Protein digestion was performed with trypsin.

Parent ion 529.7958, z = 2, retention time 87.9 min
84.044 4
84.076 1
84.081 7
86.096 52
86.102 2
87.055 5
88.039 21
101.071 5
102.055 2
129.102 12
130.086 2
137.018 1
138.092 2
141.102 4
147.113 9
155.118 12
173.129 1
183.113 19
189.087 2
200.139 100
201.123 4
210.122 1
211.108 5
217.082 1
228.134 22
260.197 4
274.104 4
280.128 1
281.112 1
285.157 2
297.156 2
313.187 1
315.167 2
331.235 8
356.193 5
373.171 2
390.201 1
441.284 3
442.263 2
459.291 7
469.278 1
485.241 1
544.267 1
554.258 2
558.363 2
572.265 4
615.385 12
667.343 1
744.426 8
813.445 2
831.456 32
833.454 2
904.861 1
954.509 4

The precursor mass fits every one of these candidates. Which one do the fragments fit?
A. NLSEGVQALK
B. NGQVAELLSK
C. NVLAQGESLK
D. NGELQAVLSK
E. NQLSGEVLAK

A, NLSEGVQALK.

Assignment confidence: near certain, 99%
Peak identities:
* 200.139 = a2
* 86.096 = immonium L/I
* 831.456 = y8
* 228.134 = b2
* 183.113 = internal-LS-H2O
* 615.385 = y6
* 129.102 = y1-H2O
* 147.113 = y1
* 744.426 = y7
* 331.235 = y3
* 459.291 = y4
* 84.081 = immonium K-NH3
* 211.108 = b2-NH3
* 356.193 = internal-GVQA
* 87.055 = a1
* 101.071 = immonium Q
* 201.123 = internal-LS
* 274.104 = internal-SEG
* 84.044 = immonium E-H2O
* 260.197 = y2
* 441.284 = y4-H2O
* 373.171 = internal-SEGV
* 285.157 = internal-GVQ
* 297.156 = b3-H2O
* 813.445 = y8-H2O
* 130.086 = y1-NH3
* 189.087 = internal-SE-CO
* 442.263 = y4-NH3
* 315.167 = b3
* 558.363 = y5
* 102.055 = immonium E
* 313.187 = internal-QAL
* 173.129 = internal-LS-CO
* 210.122 = b2-H2O
* 217.082 = internal-SE